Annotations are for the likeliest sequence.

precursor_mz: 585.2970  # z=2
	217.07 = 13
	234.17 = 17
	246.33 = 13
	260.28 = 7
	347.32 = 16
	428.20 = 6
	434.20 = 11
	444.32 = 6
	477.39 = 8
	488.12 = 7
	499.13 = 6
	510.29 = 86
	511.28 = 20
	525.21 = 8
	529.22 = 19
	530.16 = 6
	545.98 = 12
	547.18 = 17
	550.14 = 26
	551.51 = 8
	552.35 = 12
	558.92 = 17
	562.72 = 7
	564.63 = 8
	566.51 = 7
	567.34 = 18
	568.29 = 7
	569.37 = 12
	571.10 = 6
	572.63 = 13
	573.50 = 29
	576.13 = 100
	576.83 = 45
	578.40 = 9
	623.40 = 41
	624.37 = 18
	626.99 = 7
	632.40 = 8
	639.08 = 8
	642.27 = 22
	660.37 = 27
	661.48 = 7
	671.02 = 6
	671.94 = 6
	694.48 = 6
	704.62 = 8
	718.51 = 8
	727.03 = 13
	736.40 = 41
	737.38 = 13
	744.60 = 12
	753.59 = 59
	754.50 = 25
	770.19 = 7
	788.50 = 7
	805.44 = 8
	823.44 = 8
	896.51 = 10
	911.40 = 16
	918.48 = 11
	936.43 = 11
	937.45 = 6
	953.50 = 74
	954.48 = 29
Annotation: p-H2O 2+ 576.13; y4 510.29; y8 953.50; y5 623.40; y6 736.40; y8 13C 954.48; b6 660.37; b6-H2O 642.27; y4 13C 511.28; b5-H2O 529.22; y5 13C 624.37; b5 547.18; y2 234.17; y3 347.32; y6 13C 737.38; b2 217.07; b4 434.20; b8-H2O 918.48; b8 936.43; y7 896.51; b7 823.44; y8 2+ 477.39; a6 632.40; b7-H2O 805.44; b6 13C 661.48; b8 13C 937.45; b5-H2O 13C 530.16
Possible identities:
1) TDGC[Carbamidomethyl]LIYLSK: 99%
Modifications: carbamidomethylation on C4
Elemental formula: C51H84N12O17S
Calculated monoisotopic mass: 1168.5798 Da
Mass error: -0.3 ppm
Bonds covered: 7 of 9
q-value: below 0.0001
Observed mass: 1168.579 Da
Residues whose order the peaks leave open: T1-D2, S9-K10

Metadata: This sample is of Magallana gigas origin. Recorded for this sample: material: gill mitochondria; extract: phosphoprotein-enriched mitochondrial proteins. Proteolysis was carried out with trypsin. Fragment masses are of low resolution, good to about 0.5 m/z.